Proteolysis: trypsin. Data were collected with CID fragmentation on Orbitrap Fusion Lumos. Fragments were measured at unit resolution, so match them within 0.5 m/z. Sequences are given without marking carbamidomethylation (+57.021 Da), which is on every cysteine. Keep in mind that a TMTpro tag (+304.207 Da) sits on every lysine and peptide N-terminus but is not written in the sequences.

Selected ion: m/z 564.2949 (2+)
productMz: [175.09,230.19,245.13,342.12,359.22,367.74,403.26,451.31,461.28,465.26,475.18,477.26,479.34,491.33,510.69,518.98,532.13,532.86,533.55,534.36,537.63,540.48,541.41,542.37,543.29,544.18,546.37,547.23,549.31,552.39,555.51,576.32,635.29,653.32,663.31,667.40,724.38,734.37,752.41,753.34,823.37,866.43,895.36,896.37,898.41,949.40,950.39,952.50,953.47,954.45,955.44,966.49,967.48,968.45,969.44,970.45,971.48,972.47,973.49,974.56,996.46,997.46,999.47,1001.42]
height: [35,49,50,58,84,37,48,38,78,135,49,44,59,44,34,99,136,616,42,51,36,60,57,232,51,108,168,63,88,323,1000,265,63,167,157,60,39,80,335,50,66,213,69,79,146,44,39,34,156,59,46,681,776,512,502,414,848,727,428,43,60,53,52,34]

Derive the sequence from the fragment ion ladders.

Precursor m/z 564.2949 at 2+ works out to 1126.575 Da neutral mass.

The y series is read from the C-terminus and starts from water plus a proton (19.018):
y1 175.09: +156.07 = R
y? 475.18: +300.09 = a gap (could be H + Y, or N + W, in either order)
y? 576.32: +101.14 = T
y? 663.31: +86.99 = S
Mass difference, last y ion to MH+: 464.27 = C(+57.02) with the terminal +304.21

From a start of one proton (1.007), the b ions read from the N-terminal end:
b1 465.26: +464.25 = C(+57.02) with the terminal +304.21
b2 552.39: +87.13 = S
b3 653.32: +100.93 = T
b4 752.41: +99.09 = V
b5 866.43: +114.02 = N
b6 953.47: +87.04 = S
Final b -> MH+ less water: 156.10 = R

CSTVNSR, calculated mass 1126.573 Da, is the peptide that was matched.

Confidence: 99%
Identified fragments:
y1	175.09
y2-NH3	245.13
y3-NH3	359.22
b1	465.26
y4	475.18
b2-H2O	534.36
b2	552.39
p-H2O 2+	555.51
y5	576.32
b3-H2O	635.29
b3	653.32
y6	663.31
a4	724.38
b4-H2O	734.37
b4	752.41
b4 isotope	753.34
b5	866.43
b6	953.47
b6 isotope	954.45